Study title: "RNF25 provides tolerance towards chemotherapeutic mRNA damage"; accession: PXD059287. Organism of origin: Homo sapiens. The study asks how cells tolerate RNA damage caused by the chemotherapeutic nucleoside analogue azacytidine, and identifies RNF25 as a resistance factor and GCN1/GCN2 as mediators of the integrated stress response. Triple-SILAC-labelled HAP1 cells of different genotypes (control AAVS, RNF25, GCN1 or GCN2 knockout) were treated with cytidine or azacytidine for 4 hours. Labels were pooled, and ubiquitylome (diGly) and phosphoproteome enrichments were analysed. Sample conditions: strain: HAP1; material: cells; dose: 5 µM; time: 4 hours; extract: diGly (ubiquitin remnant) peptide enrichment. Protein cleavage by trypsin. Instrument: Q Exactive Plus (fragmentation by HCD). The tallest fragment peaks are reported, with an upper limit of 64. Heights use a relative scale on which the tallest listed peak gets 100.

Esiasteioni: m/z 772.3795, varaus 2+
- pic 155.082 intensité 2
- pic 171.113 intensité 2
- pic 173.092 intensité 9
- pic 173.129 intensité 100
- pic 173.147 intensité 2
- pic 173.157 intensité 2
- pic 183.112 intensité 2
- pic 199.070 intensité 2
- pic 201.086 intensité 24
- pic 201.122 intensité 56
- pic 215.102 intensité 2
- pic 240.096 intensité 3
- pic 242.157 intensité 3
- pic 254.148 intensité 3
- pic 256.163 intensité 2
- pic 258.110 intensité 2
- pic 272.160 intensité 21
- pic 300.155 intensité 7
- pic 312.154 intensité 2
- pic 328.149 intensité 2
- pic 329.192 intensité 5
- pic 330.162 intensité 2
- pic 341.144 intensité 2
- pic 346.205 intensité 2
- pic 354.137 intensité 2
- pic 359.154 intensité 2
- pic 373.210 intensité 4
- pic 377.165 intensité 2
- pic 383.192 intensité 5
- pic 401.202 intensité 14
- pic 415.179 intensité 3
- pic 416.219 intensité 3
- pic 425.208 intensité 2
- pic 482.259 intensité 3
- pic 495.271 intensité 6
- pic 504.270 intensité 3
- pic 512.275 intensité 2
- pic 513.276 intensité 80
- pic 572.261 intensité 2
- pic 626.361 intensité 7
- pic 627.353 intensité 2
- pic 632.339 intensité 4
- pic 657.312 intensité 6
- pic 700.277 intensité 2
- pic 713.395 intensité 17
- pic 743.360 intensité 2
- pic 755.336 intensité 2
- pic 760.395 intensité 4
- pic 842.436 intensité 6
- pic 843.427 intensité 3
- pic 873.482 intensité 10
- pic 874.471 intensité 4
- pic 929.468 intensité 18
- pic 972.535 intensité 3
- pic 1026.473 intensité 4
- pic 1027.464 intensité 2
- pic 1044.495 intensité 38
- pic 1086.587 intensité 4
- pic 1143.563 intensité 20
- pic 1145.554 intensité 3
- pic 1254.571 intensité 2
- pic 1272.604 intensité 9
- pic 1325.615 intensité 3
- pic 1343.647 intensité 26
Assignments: 242.157 (y2); 329.192 (y3); 416.219 (y4); 513.276 (y5); 626.361 (y6); 713.395 (y7); 842.436 (y8); 929.468 (y9); 1044.495 (y10); 1143.563 (y11); 1272.604 (y12); 1343.647 (y13); 201.122 (b2); 272.160 (b3); 401.202 (b4); 495.271 (y5-H2O); 1027.464 (y10-NH3); 183.112 (b2-H2O); 254.148 (b3-H2O); 383.192 (b4-H2O); 482.259 (b5-H2O); 173.129 (a2); 373.210 (a4); 171.113 (int. VA); 173.092 (int. AE-CO); 201.086 (int. AE); 215.102 (int. VD); 300.155 (int. VAE); 359.154 (int. PSSS)
Likeliest peptide: TVAEVDSESLPSSSK[+8.0142]
Assignment confidence: 0.99
Mods: a heavy SILAC label on K15; Elemental formula: C57[13C]6H106N14[15N]2O28; Bond coverage: 12 of 14; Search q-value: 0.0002; Taxon: Homo sapiens; Order not shown by the fragments: T1-V2, S14-K15